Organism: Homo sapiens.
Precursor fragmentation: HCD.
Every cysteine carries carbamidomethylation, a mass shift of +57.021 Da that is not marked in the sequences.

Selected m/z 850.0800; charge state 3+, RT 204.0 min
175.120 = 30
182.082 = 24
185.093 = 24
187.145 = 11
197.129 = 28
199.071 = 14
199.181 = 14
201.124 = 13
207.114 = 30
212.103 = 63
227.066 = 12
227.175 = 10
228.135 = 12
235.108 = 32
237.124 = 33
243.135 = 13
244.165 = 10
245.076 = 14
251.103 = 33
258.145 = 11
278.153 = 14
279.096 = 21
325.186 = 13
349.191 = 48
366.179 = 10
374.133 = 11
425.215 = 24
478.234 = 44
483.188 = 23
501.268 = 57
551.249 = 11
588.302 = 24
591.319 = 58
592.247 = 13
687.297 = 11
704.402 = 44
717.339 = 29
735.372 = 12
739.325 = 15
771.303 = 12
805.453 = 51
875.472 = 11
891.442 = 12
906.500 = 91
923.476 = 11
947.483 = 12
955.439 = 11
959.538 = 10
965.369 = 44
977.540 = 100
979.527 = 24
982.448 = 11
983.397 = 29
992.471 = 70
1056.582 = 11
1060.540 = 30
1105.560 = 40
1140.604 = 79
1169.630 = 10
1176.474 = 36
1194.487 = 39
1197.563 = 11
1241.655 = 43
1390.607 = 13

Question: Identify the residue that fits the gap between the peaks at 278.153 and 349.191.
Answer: The gap is 71.038, which matches alanine (A), residue mass 71.037.

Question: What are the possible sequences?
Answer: EDFGGQHPDPNLTYATTLLEAMK
Confidence: 0.90

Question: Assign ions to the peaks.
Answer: internal LL-CO (199.181), internal YA-CO (207.114), internal PN (212.103), b2-H2O (227.066), internal LL (227.175), internal NL (228.135), internal YA (235.108), internal LE (243.135), b2 (245.076), y2 (278.153), internal PNL (325.186), y3 (349.191), b3-H2O (374.133), y4 (478.234), b9-H2O 2+ (483.188), y5 (591.319), y6 (704.402), b7 (771.303), y7 (805.453), y8 (906.500), y9-H2O (959.538), b9-H2O (965.369), y9 (977.540), b9 (983.397), y10 (1140.604), b11-H2O (1176.474), b11 (1194.487), y11 (1241.655), b13-H2O (1390.607)